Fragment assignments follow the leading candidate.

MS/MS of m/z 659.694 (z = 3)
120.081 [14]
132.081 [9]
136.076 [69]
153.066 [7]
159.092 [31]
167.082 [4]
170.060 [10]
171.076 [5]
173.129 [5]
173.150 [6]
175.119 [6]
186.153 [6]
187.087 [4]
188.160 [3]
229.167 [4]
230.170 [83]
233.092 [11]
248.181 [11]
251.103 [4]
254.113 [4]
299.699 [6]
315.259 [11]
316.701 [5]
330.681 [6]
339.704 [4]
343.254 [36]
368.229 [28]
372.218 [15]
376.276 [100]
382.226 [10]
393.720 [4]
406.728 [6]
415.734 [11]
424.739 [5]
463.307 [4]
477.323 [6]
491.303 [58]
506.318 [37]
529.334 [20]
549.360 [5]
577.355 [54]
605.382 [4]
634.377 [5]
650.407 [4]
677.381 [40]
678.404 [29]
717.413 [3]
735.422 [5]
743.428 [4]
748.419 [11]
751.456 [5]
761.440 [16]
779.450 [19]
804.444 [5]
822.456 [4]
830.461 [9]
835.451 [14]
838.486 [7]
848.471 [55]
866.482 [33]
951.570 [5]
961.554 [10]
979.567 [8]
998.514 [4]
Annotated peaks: 136.076 (Y immonium), 159.092 (W immonium), 230.170 (tag ion), 233.092 (int(YS-H2O)), 251.103 (int(YS)), 315.259 (a1+), 330.681 (y3-NH3++), 343.254 (b1+), 376.276 (y1+), 491.303 (y2+), 506.318 (b2+), 549.360 (a3+), 577.355 (b3+), 650.407 (a4+), 677.381 (y3+), 678.404 (b4+), 748.419 (y4+), 751.456 (a5+), 761.440 (b5-H2O+), 779.450 (b5+), 835.451 (y5+), 838.486 (a6+), 848.471 (b6-H2O+), 866.482 (b6+), 951.570 (a7+), 961.554 (b7-H2O+), 979.567 (b7+), 998.514 (y6+)
Likeliest peptide: (tmt)-LYATTSLYSAWDK(tmt) 0.99
Elemental formula: C87[13C]8H143N17[15N]2O26 | Monoisotopic mass: 1976.0661 Da | Share of listed intensity explained: 74% | Bonds covered: 12 of 12 | Protein match: Methanethiol oxidase (Selenbp1, P17563) | Protein positions: 399-411 | Organism: Mus musculus | Precursor neutral mass: 1976.060 Da

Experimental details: The sample derives from Mus musculus. Experimental condition: material: liver. The peptides result from digestion with trypsin. Instrument of acquisition: Q Exactive HF.